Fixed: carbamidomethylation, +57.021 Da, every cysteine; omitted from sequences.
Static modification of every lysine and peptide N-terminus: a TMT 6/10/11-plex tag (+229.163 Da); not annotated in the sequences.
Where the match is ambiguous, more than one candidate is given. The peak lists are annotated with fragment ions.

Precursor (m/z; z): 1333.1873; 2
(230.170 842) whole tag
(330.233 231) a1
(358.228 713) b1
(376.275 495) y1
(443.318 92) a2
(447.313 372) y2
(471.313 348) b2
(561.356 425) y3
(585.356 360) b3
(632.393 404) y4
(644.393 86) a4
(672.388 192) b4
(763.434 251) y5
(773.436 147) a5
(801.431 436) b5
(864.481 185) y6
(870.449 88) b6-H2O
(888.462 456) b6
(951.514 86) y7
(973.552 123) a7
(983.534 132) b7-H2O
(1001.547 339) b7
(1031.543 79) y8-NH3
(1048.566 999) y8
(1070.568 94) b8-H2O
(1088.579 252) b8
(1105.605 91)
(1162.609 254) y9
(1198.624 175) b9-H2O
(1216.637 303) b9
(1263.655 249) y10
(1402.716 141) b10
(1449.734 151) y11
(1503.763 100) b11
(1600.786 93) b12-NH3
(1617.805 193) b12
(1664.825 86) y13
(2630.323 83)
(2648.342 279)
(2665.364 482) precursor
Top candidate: QLNSESLSQWTNPSTMANAK
Est. probability: 99%
Mods: only the fixed ones
Formula: C108[13C]8H187N29[15N]2O38S
Precursor error: +0.7 ppm
Share of listed intensity explained: 96%
Cleavages seen: 19 of 19
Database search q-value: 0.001
Taxon: Homo sapiens
Measured neutral mass: 2664.360 Da
Residues the ladder does not order: none

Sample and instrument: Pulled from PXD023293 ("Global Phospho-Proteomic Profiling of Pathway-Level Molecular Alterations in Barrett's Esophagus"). The sample was prepared from Homo sapiens. Proteins were cut into peptides with trypsin. The data come from Q Exactive HF-X. The software merged each recognised isotope cluster into one peak at charge 1.